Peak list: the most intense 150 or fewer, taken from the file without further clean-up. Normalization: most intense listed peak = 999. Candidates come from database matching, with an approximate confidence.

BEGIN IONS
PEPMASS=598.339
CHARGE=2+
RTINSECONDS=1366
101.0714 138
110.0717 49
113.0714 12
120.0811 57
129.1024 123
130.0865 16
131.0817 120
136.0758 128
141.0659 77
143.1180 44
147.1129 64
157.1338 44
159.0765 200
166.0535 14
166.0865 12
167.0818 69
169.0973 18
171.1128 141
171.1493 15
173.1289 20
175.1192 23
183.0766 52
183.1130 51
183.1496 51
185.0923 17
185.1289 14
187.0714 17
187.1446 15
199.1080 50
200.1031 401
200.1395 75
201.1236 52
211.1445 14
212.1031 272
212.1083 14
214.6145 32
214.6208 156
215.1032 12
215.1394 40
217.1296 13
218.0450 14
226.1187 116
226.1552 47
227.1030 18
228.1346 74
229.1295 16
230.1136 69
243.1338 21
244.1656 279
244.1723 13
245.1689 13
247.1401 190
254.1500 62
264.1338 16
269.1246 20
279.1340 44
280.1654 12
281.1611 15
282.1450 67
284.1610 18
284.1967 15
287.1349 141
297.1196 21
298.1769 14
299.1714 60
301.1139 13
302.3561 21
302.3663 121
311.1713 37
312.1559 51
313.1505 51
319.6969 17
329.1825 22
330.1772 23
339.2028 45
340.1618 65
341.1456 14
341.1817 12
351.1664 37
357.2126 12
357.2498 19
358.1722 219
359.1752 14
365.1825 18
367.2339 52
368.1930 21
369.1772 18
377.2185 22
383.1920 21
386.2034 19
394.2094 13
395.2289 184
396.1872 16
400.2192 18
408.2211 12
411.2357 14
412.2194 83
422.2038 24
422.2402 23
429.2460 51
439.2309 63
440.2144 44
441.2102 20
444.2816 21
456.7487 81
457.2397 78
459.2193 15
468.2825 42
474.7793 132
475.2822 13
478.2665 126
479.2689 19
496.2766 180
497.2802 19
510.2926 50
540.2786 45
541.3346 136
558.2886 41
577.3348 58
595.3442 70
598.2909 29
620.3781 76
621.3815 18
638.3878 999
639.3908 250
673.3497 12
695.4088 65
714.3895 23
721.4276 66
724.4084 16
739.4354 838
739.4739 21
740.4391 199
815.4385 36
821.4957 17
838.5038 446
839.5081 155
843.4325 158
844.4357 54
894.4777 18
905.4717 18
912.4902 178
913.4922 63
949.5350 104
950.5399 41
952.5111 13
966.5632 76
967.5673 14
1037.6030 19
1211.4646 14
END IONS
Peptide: ASAQVTPPSLPK
Probability: 99%
Alternative assignments: nothing close
Chemical formula: C53H90N14O17; Theoretical neutral mass: 1194.6608 Da; Cleavages seen: 10 of 11; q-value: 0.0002; Measured neutral mass: 1194.663 Da; Peptide ends: one end was not made by the enzyme
Matched peaks: 638.3878 (y6); 739.4354 (y7); 838.5038 (y8); 200.1031 (int(AQ)); 244.1656 (y2); 212.1031 (b3-H2O); 639.3908 (y6 M+1); 358.1722 (b4); 159.0765 (b2); 740.4391 (y7 M+1); 395.2289 (int(VTPP)); 839.5081 (y8 M+1); 171.1128 (int(TP-CO)); 287.1349 (int(SAQ)); 101.0714 (imm Q); 541.3346 (y5); 474.7793 (y9-H2O++); 129.1024 (y1-H2O); 131.0817 (a2); 949.5350 (y9-NH3); 457.2397 (b5); 141.0659 (b2-H2O); 966.5632 (y9); 620.3781 (y6-H2O); 200.1395 (int(QV-CO)); 228.1346 (int(QV)); 167.0818 (int(PS-H2O)); 230.1136 (b3); 282.1450 (int(PPS)); 721.4276 (y7-H2O); 340.1618 (b4-H2O); 147.1129 (y1); 439.2309 (b5-H2O); 299.1714 (int(AQV)); 201.1236 (int(VT)); 183.1130 (int(VT-H2O)); 429.2460 (a5); 183.1496 (int(LP-CO)); 199.1080 (int(TP)); 510.2926 (y10-H2O++); 226.1552 (y2-H2O); 540.2786 (b6-H2O); 440.2144 (b5-NH3); 558.2886 (b6); 950.5399 (y9-NH3 M+1); 311.1713 (int(QVT-H2O)); 330.1772 (a4); 329.1825 (int(QVT)); 383.1920 (int(TPPS)); 444.2816 (y4); 173.1289 (int(VT-CO)); 269.1246 (int(SAQ-H2O)); 1037.6030 (y10); 357.2498 (y3); 386.2034 (int(SAQV)); 621.3815 (y6-H2O M+1); 400.2192 (int(AQVT)); 185.0923 (int(PS)); 319.6969 (y6++); 130.0865 (y1-NH3); 264.1338 (int(PPS-H2O)); 341.1456 (b4-NH3); 211.1445 (int(LP)); 298.1769 (int(VTP)); 359.1752 (b4 M+1); 967.5673 (y9 M+1); 245.1689 (y2 M+1); 475.2822 (y9-H2O++ M+1); 952.5111 (b10); 280.1654 (int(VTP-H2O))

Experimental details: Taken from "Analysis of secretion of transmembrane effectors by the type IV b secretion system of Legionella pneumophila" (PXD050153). Organism: Legionella pneumophila. Digestion protease: trypsin. The fragmentation method was HCD, and the measurements were made on Q Exactive.